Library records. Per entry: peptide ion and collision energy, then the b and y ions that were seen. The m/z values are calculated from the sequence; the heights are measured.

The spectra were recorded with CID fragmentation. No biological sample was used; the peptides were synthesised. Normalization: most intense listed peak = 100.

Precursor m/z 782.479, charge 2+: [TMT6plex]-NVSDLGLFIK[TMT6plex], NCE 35
344.213	18	b1
376.276	40	y1
443.282	17	b2
489.360	23	y2
530.314	10	b3
636.428	24	y3
645.341	100	b4
749.512	13	y4
758.425	22	b5
806.534	30	y5
815.446	15	b6
919.618	87	y6
928.530	24	b7
1034.645	11	y7
1075.599	30	b8
1121.677	30	y8
1188.683	20	b9
1220.745	12	y9

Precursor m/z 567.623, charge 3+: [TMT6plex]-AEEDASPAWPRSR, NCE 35
258.156	1	y4²⁺
262.151	1	y2
301.207	1	b1
351.196	3	y5²⁺
430.250	3	b2
435.241	17	y7²⁺
478.757	3	y8²⁺
514.275	100	y9²⁺
515.305	19	y4
559.292	3	b3
636.310	4	y11²⁺
674.319	51	b4
701.384	4	y5
720.359	2	b11²⁺
745.357	6	b5
763.875	5	b12²⁺
772.421	19	y6
832.389	9	b6
869.474	2	y7
1000.478	5	b8

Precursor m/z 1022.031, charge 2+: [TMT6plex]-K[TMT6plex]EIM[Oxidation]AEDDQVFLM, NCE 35
587.428	3	b1
588.839	4	b6²⁺
637.338	2	y5
646.352	13	b7²⁺
703.866	27	b8²⁺
716.471	4	b2
767.895	64	b9²⁺
817.429	100	b10²⁺
829.555	5	b3
890.963	82	b11²⁺
947.505	81	b12²⁺
976.590	3	b4
1047.627	2	b5
1176.670	3	b6
1291.697	5	b7
1406.724	7	b8
1534.782	2	b9
1633.851	3	b10

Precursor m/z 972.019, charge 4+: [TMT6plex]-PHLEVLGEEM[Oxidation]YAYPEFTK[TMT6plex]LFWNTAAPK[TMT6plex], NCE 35
358.729	1	y5²⁺
376.276	16	y1
403.242	2	b5²⁺
415.750	2	y6²⁺
459.784	2	b6²⁺
464.282	2	b2
473.328	55	y2
488.295	2	b7²⁺
508.790	1	y7²⁺
544.366	34	y3
545.333	9	y10³⁺
552.816	5	b8²⁺
577.366	3	b3
582.324	1	y8²⁺
615.403	16	y4
617.337	11	b9²⁺
628.038	5	y12³⁺
638.866	2	y9²⁺
671.052	2	y13³⁺
690.855	11	b10²⁺
703.403	15	y14³⁺
706.409	4	b4
716.450	13	y5
757.757	12	y15³⁺
772.387	30	b11²⁺
781.436	2	y16³⁺
805.477	7	b5
807.905	37	b12²⁺
817.495	5	y10²⁺
830.493	24	y6
835.791	4	y17³⁺
868.019	9	y11²⁺
870.450	1	b18³⁺
884.803	3	y18³⁺
889.437	100	b13²⁺
908.145	6	b19³⁺
918.561	29	b6
927.817	13	y19³⁺
937.963	16	b14²⁺
941.553	16	y12²⁺
957.168	45	b20³⁺
975.582	1	b7
989.838	2	y21³⁺
1002.485	6	b15²⁺
1006.074	3	y13²⁺
1016.573	7	y7
1019.194	23	b21³⁺
1027.533	2	y22³⁺
1054.601	93	y14²⁺
1057.208	6	b22³⁺
1060.556	5	y23³⁺
1076.019	7	b16²⁺
1090.891	13	b23³⁺
1103.570	4	y24³⁺
1104.625	13	b8
1114.570	17	b24³⁺
1136.133	20	y15²⁺
1138.249	66	b25³⁺
1141.265	5	y25³⁺
1163.641	7	y8
1170.600	7	b26³⁺
1171.651	20	y16²⁺
1186.951	2	y26³⁺
1253.183	5	y17²⁺
1276.725	4	y9
1305.172	11	b18²⁺
1326.700	3	y18²⁺
1361.714	11	b19²⁺
1380.703	6	b10
1391.222	2	y19²⁺
1435.248	12	b20²⁺
1455.743	2	y20²⁺
1528.288	4	b21²⁺
1540.796	2	y22²⁺
1543.766	2	b11
1585.309	2	b22²⁺
1614.803	3	b12
1635.833	3	b23²⁺
1777.867	8	b13
1779.923	4	y26²⁺

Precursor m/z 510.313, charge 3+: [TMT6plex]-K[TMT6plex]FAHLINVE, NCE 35
247.129	9	y2
361.172	7	y3
471.800	33	b4²⁺
528.342	46	b5²⁺
584.884	61	b6²⁺
641.905	100	b7²⁺
691.440	37	b8²⁺

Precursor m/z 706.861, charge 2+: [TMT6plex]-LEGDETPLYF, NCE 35
329.150	23	y2
472.297	2	b2
529.318	2	b3
539.286	67	y4
640.334	4	y5
773.388	6	b5
874.436	100	b6
1084.572	100	b8
1247.636	2	b9

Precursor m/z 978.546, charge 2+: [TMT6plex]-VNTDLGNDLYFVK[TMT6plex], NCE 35
329.239	10	b1
376.276	35	y1
443.282	9	b2
475.344	20	y2
544.329	7	b3
622.413	35	y3
659.356	100	b4
772.440	19	b5
785.476	25	y4
829.462	8	b6
898.560	72	y5
943.505	9	b7
1013.587	9	y6
1058.532	72	b8
1127.630	6	y7
1171.616	20	b9
1184.651	26	y8
1297.735	60	y9
1334.679	22	b10
1412.762	8	y10
1481.747	15	b11
1513.810	7	y11
1580.816	19	b12
1627.853	14	y12

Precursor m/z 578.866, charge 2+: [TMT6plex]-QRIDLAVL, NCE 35
231.170	3	y2
358.229	2	b1
371.724	78	b4²⁺
428.266	16	b5²⁺
463.785	68	b6²⁺
513.319	100	b7²⁺
742.441	4	b4
799.504	1	y7
855.525	3	b5
926.562	16	b6
1025.630	4	b7

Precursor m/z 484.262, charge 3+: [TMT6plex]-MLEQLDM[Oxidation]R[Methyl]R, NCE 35
173.121	2	y2²⁺
175.119	15	y1
246.639	100	y3²⁺
304.153	3	y4²⁺
345.236	1	y2
361.211	9	b1
424.724	34	y6²⁺
474.295	22	b2
492.271	2	y3
545.787	5	y8²⁺
603.337	53	b3
607.298	17	y4
638.833	13	b8²⁺
731.396	23	b4
844.480	5	b5
959.507	76	b6

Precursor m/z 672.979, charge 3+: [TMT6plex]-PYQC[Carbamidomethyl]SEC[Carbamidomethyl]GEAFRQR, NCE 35
230.143	13	y3²⁺
303.178	11	y2
303.677	4	y4²⁺
339.196	38	y5²⁺
432.228	6	y7²⁺
459.279	2	y3
490.286	25	b2
512.243	100	y8²⁺
576.764	4	y9²⁺
606.347	8	y4
618.345	47	b3
620.280	15	y10²⁺
677.384	4	y5
700.296	11	y11²⁺
764.325	13	y12²⁺
778.376	28	b4
845.857	49	y13²⁺
857.879	40	b12²⁺
863.448	6	y7
865.408	21	b5
921.909	75	b13²⁺
994.450	62	b6
1023.479	4	y8
1154.481	6	b7
1211.502	6	b8
1340.545	13	b9
1411.582	4	b10
1558.650	2	b11

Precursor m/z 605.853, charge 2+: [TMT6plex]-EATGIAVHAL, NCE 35
340.198	14	y3
340.708	2	y7²⁺
439.266	3	y4
504.787	100	b8²⁺
510.303	2	y5
531.298	3	b3
540.306	96	b9²⁺
588.319	2	b4
701.403	6	b5
772.440	19	b6
871.509	58	b7

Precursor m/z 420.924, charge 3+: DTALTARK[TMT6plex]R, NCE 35
175.119	45	y1
217.082	8	b2
266.692	4	y2²⁺
288.119	17	b3
344.743	13	y3²⁺
365.198	9	b7²⁺
380.261	26	y4²⁺
401.203	66	b4
430.785	55	y5²⁺
487.327	68	y6²⁺
502.251	11	b5
522.846	100	y7²⁺
532.377	4	y2
543.827	55	b8²⁺
573.288	13	b6
688.478	2	y3
729.389	2	b7

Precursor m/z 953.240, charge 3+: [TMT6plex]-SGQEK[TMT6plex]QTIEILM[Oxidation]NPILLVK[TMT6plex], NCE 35
376.276	29	y1
456.328	5	y6²⁺
475.344	26	y2
494.795	2	b5²⁺
502.282	2	b3
558.824	9	b6²⁺
586.867	3	y8²⁺
588.428	34	y3
609.348	15	b7²⁺
631.325	6	b4
643.409	9	y9²⁺
665.890	23	b8²⁺
699.951	3	y10²⁺
701.512	34	y4
730.411	100	b9²⁺
786.953	98	b10²⁺
814.596	12	y5
843.496	71	b11²⁺
911.649	89	y6
917.013	55	b12²⁺
935.568	14	y14²⁺
974.035	65	b13²⁺
988.583	3	b5
1022.561	11	b14²⁺
1025.692	35	y7
1079.103	40	b15²⁺
1114.197	6	y15²⁺
1116.641	3	b6
1135.645	49	b16²⁺
1172.727	18	y8
1178.718	5	y16²⁺
1192.187	18	b17²⁺
1217.689	2	b7
1241.721	37	b18²⁺
1242.747	9	y17²⁺
1285.812	12	y9
1330.773	6	b8
1398.896	5	y10
1459.816	8	b9
1527.938	5	y11
1572.900	9	b10
1685.984	6	b11
1833.019	3	b12
1947.062	2	b13